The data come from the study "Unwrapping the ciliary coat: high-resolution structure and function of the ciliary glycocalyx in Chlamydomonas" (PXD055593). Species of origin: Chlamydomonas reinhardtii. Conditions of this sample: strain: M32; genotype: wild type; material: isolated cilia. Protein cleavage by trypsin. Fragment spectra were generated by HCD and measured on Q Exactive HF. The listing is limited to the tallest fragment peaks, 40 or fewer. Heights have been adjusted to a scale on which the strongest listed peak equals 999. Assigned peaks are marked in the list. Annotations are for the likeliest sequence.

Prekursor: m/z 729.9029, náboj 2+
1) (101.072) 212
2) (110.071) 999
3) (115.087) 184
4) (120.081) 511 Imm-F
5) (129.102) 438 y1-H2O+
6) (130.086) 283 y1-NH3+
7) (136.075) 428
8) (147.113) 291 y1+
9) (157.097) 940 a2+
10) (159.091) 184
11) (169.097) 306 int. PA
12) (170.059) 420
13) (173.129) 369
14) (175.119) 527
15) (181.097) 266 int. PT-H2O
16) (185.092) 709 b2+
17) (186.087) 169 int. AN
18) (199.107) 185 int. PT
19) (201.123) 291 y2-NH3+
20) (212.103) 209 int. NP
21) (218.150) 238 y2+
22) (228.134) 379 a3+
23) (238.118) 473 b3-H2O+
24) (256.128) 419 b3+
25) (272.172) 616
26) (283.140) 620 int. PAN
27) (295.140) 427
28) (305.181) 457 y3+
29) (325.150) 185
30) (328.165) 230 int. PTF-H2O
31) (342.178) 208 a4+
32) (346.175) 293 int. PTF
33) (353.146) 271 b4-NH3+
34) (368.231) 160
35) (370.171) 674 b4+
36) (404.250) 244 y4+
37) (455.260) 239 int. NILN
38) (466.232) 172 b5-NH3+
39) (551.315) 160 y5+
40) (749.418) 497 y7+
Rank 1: SPANILNPTFVSAK
Probability correct: 99%
Modified residues: none; Molecular formula: C66H107N17O20; Error: +2.3 ppm; Bond coverage: 9 of 13; Observed mass: 1457.791 Da; Termini: one end was not made by the enzyme; Order taken from the database: S1-P2, I5-N7, P8-T9